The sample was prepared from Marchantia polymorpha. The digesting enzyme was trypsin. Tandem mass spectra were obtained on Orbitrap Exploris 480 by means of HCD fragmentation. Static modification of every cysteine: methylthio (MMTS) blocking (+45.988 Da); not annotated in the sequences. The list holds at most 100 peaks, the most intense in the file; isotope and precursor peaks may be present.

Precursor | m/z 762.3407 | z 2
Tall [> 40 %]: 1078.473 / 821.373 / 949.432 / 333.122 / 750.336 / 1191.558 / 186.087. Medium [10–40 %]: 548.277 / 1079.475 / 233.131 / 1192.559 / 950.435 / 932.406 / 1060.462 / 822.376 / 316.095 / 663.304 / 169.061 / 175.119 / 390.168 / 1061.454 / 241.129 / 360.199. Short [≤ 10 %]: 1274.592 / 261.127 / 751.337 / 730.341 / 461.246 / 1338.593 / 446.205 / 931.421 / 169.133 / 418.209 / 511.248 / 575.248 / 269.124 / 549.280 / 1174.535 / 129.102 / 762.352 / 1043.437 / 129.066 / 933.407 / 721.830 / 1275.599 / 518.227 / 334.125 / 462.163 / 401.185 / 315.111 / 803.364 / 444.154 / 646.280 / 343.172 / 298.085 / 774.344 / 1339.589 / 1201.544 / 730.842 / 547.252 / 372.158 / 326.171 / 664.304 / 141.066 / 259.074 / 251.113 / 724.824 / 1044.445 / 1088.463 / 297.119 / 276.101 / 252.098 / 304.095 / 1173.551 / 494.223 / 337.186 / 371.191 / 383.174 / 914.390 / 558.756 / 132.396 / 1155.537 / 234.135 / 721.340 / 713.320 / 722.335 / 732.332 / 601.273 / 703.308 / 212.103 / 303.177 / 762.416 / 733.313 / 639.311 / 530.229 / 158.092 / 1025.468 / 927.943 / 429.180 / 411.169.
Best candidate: GQM[Oxidation]IEQASDSTGQR
Match confidence: 0.99
Lower-ranked matches: none close
Modifications: oxidation on M3; Formula: C58H98N20O26S; Calculated mass: 1522.6682 Da; Precursor mass error: -0.9 ppm; Intensity explained: 87%; Measured neutral mass: 1522.667 Da; Termini: one end was not made by the enzyme; Residues the ladder does not order: G1-Q2
Fragment ions: [(175.119, "y1+"), (303.177, "y2+"), (360.199, "y3+"), (461.246, "y4+"), (548.277, "y5+"), (663.304, "y6+"), (750.336, "y7+"), (821.373, "y8+"), (949.432, "y9+"), (1078.473, "y10+"), (1191.558, "y11+"), (1338.593, "y12+"), (186.087, "b2+"), (333.122, "b3+"), (446.205, "b4+"), (575.248, "b5+"), (703.308, "b6+"), (774.344, "b7+"), (343.172, "y3-NH3+"), (646.280, "y6-NH3+"), (732.332, "y7-H2O+"), (733.313, "y7-NH3+"), (803.364, "y8-H2O+"), (931.421, "y9-H2O+"), (932.406, "y9-NH3+"), (1060.462, "y10-H2O+"), (1173.551, "y11-H2O+"), (1174.535, "y11-NH3+"), (1274.592, "y12-CH4SO+"), (724.824, "y13-H2O++"), (169.061, "b2-NH3+"), (269.124, "b3-CH4SO+"), (315.111, "b3-H2O+"), (316.095, "b3-NH3+"), (429.180, "b4-NH3+"), (511.248, "b5-CH4SO+"), (639.311, "b6-CH4SO+"), (158.092, "a2+"), (418.209, "a4+"), (547.252, "a5+"), (730.341, "precursor-CH4SO++"), (233.131, "int. M[Oxidation]I-CO"), (261.127, "int. M[Oxidation]I"), (276.101, "int. QM[Oxidation]"), (371.191, "int. IEQ"), (372.158, "int. M[Oxidation]IE-H2O"), (390.168, "int. M[Oxidation]IE"), (518.227, "int. QM[Oxidation]IE"), (234.135, "int. M[Oxidation]I-CO 13C"), (334.125, "b3+ 13C"), (549.280, "y5+ 13C"), (664.304, "y6+ 13C"), (730.842, "precursor-CH4SO++ 13C"), (751.337, "y7+ 13C"), (822.376, "y8+ 13C"), (933.407, "y9-NH3+ 13C"), (950.435, "y9+ 13C"), (1079.475, "y10+ 13C"), (1192.559, "y11+ 13C"), (1275.599, "y12-CH4SO+ 13C"), (1339.589, "y12+ 13C")]